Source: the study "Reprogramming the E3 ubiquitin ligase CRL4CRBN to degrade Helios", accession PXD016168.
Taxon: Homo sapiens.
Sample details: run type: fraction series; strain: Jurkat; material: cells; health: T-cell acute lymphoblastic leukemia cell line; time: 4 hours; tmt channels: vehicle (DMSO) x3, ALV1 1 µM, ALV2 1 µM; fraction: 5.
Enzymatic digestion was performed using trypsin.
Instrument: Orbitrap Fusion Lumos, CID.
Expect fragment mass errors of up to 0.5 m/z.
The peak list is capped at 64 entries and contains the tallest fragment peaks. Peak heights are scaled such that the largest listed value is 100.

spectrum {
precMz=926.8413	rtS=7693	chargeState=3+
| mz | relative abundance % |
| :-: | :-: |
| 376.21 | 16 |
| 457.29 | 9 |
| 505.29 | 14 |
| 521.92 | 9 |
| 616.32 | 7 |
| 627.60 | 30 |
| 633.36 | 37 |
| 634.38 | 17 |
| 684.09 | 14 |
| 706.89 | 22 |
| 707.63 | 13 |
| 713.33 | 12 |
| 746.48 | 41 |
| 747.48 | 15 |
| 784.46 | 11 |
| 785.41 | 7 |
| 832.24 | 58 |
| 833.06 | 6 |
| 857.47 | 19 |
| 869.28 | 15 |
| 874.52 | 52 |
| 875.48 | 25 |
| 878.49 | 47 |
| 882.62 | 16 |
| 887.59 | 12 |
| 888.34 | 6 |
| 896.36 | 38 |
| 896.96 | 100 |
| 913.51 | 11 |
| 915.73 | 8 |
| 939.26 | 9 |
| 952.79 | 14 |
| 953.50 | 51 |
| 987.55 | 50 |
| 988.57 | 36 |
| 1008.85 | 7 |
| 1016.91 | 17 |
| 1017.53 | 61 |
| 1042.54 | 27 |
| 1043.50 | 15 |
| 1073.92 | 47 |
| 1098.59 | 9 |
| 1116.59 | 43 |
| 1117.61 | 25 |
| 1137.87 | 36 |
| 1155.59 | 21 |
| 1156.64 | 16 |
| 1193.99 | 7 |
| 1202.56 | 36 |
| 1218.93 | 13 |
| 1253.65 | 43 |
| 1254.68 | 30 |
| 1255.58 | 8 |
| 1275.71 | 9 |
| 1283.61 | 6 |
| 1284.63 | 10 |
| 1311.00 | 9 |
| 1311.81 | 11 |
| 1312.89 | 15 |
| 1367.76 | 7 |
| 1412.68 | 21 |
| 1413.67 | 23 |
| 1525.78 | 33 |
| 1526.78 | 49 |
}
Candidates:
- (tmt)-LNQQAEELQEIHEIQLQEK(tmt) (99%)
Modifications: a TMT 6/10/11-plex tag on the N-terminus and a TMT 6/10/11-plex tag on K19 | Calculated mass: 2777.4965 Da | Error: +2.0 ppm | Bond coverage: 17 of 18 | Protein: Golgin subfamily A member 4 (GOLGA4, Q13439) | Protein positions: 1051-1069 | Measured neutral mass: 2777.502 Da | Order not fixed by the main ion series: none
Labelled peaks:
376.21 → y1
505.29 → y2
633.36 → y3
746.48 → y4
874.52 → y5
987.55 → y6
1116.59 → y7
1253.65 → y8
627.60 → y8++
684.09 → y9++
869.28 → y12++
1218.93 → y18++
457.29 → b2
713.33 → b4
784.46 → b5
913.51 → b6
1042.54 → b7
521.92 → b7++
1155.59 → b8
1283.61 → b9
1412.68 → b10
706.89 → b10++
1525.78 → b11
832.24 → b12++
896.36 → b13++
953.50 → b14++
1016.91 → b15++
1073.92 → b16++
1137.87 → b17++
1202.56 → b18++
616.32 → y3-NH3
857.47 → y5-NH3
1098.59 → y7-H2O
887.59 → b13-H2O++
634.38 → y3 M+1
747.48 → y4 M+1
785.41 → b5 M+1
875.48 → y5 M+1
988.57 → y6 M+1
1043.50 → b7 M+1
1117.61 → y7 M+1
1156.64 → b8 M+1
1254.68 → y8 M+1
1413.67 → b10 M+1